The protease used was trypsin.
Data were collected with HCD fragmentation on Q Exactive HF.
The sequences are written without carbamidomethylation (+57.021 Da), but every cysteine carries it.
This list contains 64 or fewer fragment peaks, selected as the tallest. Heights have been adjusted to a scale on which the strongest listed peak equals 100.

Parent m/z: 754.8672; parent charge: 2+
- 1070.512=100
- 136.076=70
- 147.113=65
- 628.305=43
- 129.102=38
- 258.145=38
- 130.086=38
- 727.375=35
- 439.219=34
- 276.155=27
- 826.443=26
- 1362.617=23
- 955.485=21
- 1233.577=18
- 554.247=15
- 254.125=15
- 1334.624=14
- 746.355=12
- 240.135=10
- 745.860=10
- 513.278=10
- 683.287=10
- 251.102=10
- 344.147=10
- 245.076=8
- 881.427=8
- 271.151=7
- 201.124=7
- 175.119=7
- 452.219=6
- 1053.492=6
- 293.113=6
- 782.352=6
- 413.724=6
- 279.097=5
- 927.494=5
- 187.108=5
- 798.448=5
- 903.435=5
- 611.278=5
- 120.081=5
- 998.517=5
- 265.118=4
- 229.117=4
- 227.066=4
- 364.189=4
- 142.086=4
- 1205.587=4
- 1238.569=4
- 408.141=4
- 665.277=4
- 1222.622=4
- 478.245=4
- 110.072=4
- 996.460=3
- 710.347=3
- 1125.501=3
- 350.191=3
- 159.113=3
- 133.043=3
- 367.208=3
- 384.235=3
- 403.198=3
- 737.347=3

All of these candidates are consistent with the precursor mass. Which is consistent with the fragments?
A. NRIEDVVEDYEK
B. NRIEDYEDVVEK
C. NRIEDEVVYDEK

A - NRIEDVVEDYEK.

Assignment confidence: high, 99%
Fragment ions: 147.113 is y1+; 276.155 is y2+; 439.219 is y3+; 554.247 is y4+; 683.287 is y5+; 782.352 is y6+; 881.427 is y7+; 996.460 is y8+; 1125.501 is y9+; 1238.569 is y10+; 271.151 is b2+; 384.235 is b3+; 513.278 is b4+; 628.305 is b5+; 727.375 is b6+; 364.189 is b6++; 826.443 is b7+; 413.724 is b7++; 955.485 is b8+; 478.245 is b8++; 1070.512 is b9+; 1233.577 is b10+; 1362.617 is b11+; 129.102 is y1-H2O+; 130.086 is y1-NH3+; 258.145 is y2-H2O+; 665.277 is y5-H2O+; 254.125 is b2-NH3+; 367.208 is b3-NH3+; 611.278 is b5-NH3+; 710.347 is b6-NH3+; 1053.492 is b9-NH3+; 798.448 is a7+; 927.494 is a8+; 1205.587 is a10+; 1334.624 is a11+; 745.860 is p-H2O++; 746.355 is p-NH3++; 201.124 is internal-VE-CO; 227.066 is internal-ED-H2O; 229.117 is internal-VE; 245.076 is internal-ED; 251.102 is internal-DY-CO; 265.118 is internal-YE-CO; 279.097 is internal-DY; 293.113 is internal-YE; 344.147 is internal-EDV; 408.141 is internal-EDY; 136.076 is immonium Y